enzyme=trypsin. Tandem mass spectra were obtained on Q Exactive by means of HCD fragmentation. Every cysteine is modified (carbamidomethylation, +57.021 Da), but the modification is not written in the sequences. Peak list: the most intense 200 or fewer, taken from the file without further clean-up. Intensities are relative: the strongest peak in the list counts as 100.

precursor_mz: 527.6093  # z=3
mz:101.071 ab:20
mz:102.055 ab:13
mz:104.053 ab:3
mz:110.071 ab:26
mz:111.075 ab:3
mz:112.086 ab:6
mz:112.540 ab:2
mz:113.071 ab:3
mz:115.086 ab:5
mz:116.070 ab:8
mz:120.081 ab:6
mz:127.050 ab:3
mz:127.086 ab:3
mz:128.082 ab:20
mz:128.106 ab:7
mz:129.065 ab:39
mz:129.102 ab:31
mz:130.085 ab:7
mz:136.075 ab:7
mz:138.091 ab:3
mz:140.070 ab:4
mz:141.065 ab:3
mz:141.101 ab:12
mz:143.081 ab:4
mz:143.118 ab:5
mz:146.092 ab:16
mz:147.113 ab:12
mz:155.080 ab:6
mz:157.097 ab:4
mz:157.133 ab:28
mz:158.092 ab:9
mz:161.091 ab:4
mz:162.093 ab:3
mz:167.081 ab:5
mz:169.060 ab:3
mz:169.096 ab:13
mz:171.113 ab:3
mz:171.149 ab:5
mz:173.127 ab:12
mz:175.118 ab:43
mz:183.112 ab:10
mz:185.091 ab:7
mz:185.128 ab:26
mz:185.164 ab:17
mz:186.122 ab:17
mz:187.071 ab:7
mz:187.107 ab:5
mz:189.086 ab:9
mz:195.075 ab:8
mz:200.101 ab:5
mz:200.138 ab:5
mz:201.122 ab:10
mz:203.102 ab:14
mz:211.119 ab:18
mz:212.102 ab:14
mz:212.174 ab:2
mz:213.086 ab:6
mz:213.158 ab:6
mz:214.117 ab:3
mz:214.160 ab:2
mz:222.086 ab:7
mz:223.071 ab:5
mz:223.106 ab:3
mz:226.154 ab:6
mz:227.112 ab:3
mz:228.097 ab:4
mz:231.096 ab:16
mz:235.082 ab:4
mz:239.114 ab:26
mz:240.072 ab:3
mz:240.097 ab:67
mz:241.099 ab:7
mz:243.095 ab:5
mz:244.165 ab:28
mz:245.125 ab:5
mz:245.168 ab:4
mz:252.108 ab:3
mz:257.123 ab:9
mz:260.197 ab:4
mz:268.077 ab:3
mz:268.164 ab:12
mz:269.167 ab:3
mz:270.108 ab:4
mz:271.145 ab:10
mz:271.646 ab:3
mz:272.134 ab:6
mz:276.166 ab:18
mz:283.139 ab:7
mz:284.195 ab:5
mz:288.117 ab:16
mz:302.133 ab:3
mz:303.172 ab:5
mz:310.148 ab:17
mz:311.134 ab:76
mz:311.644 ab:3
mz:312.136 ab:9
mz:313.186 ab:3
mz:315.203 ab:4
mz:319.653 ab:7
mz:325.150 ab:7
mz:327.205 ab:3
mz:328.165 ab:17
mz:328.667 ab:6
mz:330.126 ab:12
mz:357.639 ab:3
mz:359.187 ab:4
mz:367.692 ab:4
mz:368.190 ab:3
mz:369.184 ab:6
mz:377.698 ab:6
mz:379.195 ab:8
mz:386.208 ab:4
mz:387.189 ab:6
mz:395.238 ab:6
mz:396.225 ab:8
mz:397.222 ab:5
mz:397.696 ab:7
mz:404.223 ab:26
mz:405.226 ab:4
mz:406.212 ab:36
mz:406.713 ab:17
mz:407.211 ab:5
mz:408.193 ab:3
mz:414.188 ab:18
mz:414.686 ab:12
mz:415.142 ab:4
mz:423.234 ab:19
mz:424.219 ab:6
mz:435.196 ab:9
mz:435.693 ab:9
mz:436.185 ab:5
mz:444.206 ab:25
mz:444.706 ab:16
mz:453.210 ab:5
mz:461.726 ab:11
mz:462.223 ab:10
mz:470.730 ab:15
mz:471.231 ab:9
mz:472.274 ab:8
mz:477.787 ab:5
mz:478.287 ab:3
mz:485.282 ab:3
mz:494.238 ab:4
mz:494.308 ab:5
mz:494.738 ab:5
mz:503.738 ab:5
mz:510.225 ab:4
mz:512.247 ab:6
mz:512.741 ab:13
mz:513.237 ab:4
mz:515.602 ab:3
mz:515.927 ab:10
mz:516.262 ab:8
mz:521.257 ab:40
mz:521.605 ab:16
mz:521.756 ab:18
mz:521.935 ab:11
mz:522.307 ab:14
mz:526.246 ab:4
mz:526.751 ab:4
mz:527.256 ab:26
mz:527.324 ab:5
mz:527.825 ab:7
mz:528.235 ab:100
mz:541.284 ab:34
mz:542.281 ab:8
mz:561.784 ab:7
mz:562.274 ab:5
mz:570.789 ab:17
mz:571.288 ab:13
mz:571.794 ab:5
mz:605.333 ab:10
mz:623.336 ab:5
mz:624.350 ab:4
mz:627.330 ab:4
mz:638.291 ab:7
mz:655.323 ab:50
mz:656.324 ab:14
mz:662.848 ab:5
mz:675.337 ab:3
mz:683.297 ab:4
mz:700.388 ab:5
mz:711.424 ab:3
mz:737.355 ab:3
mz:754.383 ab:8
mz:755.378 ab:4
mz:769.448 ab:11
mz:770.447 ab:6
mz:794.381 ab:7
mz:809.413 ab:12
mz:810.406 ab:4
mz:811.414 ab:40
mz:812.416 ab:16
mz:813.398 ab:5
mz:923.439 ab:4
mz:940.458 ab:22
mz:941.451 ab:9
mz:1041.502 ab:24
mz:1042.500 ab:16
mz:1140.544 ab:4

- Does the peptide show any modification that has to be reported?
  None.

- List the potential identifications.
  QQALVTEGVNHQTR (prob. 99%)

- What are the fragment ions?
  b3-NH3+ (311.134), b2-NH3+ (240.097), y5+ (655.323), y1+ (175.118), y7+ (811.414), y9++ (521.257), y7++ (406.212), y4+ (541.284), internal-GV-CO (129.102), internal-AL-CO (157.133), internal-AL (185.128), y3+ (404.223), H immonium (110.071), b2-H2O+ (239.114), y9+ (1041.502), y8+ (940.458), a1+ (101.071), b4-H2O+ (423.234), y9++ 13C (521.756), y2+ (276.166), y10++ (570.789), y7++ 13C (406.713), b3-H2O+ (310.148), internal-LV-CO (185.164), internal-VN-CO (186.122), y7+ 13C (812.416), y9+ 13C (1042.500), internal-TEG (288.117), internal-TE (231.096), precursor-H2O+++ (521.605), y8++ (470.730), y5+ 13C (656.324), b5-H2O+ (522.307), internal-TE-CO (203.102), y9-NH3++ (512.741), E immonium (102.055), y10++ 13C (571.288), b8-H2O+ (809.413), internal-VT-CO (173.127), y8-H2O++ (461.726), precursor-H2O+++ 13C (521.935), internal-VT (201.122), y4++ (271.145), y8-H2O++ 13C (462.223), internal-VT-H2O (183.112), b3-NH3+ 13C (312.136), y1-NH3+ (158.092), b2+ (257.123), y8++ 13C (471.231), y6+ (754.383), y10-H2O++ (561.784), y5-NH3++ (319.653), b2-NH3+ 13C (241.099), y7-NH3++ (397.696), y7-NH3+ (794.381), y5-NH3+ (638.291), internal-EG (187.071), internal-TE-H2O (213.086), y6-NH3++ (369.184), y9-H2O++ (512.247), b4-NH3+ (424.219), internal-LV (213.158), R-NH3 immonium (112.086), y6++ (377.698), internal-VTEG (387.189), internal-QA (200.101), y10++ 13C2 (571.794), y7++ 13C2 (407.211), y12++ (662.848), y10-NH3++ (562.274), internal-ALV (284.195), internal-GV (157.097), y3+ 13C (405.226), y8-NH3+ (923.439), b8-NH3+ (810.406), y3-H2O+ (386.208), internal-TEG-H2O (270.108), y11++ (627.330), internal-VN (214.117), H immonium 13C (111.075), internal-QAL (313.186), y4++ 13C (271.646), internal-NH (252.108), internal-EG-H2O (169.060)

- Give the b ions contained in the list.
  b2.